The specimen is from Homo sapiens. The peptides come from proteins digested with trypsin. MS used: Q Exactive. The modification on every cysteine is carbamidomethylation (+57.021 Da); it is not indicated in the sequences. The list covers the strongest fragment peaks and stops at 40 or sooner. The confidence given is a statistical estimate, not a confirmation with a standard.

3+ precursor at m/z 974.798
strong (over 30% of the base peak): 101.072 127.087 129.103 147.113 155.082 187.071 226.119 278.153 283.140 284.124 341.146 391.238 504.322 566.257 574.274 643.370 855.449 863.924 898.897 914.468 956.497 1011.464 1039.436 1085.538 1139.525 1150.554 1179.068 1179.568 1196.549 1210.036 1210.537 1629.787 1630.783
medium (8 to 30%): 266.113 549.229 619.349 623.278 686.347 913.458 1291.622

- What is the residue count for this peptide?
  28 residues long.

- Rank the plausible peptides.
  #1 GPEGPQGPPGHQGPPGPDECEILDIIMK | 99%

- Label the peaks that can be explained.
  101.072 immonium Q | 127.087 a2 | 129.103 y1-H2O | 147.113 y1 | 155.082 b2 | 187.071 EG internal | 226.119 PQ internal | 266.113 b3-H2O | 278.153 y2 | 283.140 GPQ internal | 284.124 b3 | 341.146 b4 | 391.238 y3 | 504.322 y4 | 549.229 b6-NH3 | 566.257 b6 | 574.274 PPGHQG internal | 619.349 y5 | 623.278 b7 | 863.924 y15++ | 1011.464 b11 | 1039.436 b21++ | 1139.525 b12 | 1150.554 y21++ | 1179.068 y22++ | 1179.568 y22++ 13C | 1196.549 b13 | 1210.036 b24++ | 1210.537 b24++ 13C | 1291.622 y24++ | 1629.787 y14 | 1630.783 y14 13C

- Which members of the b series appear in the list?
  b2, b3, b4, b6, b7, b11, b12, b13, b21 and b24.

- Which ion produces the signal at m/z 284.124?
  What appears at m/z 284.124 is b3, namely the first 3 residues (GPE), charge 1+.

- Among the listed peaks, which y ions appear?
  y1, y2, y3, y4, y5, y14, y15, y21, y22 and y24.

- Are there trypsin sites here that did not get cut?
  None.